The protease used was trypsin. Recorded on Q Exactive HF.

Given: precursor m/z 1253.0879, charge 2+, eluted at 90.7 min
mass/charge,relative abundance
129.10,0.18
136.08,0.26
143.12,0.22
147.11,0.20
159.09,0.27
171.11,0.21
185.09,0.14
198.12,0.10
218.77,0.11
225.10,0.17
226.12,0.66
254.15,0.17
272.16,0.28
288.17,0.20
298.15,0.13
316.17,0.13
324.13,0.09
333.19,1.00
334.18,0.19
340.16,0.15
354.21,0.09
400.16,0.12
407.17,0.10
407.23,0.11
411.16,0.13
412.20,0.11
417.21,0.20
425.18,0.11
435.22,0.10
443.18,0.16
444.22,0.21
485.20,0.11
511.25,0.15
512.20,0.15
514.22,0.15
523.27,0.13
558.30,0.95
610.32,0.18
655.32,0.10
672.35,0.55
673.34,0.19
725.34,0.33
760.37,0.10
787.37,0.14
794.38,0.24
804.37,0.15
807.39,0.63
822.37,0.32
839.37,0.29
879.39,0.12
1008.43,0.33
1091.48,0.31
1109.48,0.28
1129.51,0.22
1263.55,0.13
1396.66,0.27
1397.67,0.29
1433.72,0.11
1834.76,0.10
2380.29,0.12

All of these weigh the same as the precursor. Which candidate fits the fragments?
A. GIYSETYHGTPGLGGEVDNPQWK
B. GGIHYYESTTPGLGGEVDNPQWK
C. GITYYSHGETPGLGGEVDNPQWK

C, peptide GITYYSHGETPGLGGEVDNPQWK.

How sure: 99%
Peak identities:
  129.10 y1-H2O
  136.08 imm Y
  143.12 a2
  147.11 y1
  159.09 imm W
  171.11 b2
  198.12 int PQ-CO
  225.10 int SH
  226.12 int PQ
  254.15 b3-H2O
  272.16 b3
  316.17 y2-NH3
  333.19 y2
  340.16 int NPQ
  407.23 a4
  411.16 int SHGE
  412.20 int PQW
  417.21 b4-H2O
  425.18 int HGET
  435.22 b4
  444.22 y3-NH3
  511.25 int PGLGGE
  558.30 y4
  655.32 y5-NH3
  672.35 y5
  787.37 y6
  794.38 a7
  804.37 b7-H2O
  822.37 b7
  879.39 b8
  1008.43 b9
  1091.48 b10-H2O
  1109.48 b10
  1129.51 y10
  1263.55 b12
  1396.66 y13
  1397.67 y13 M+1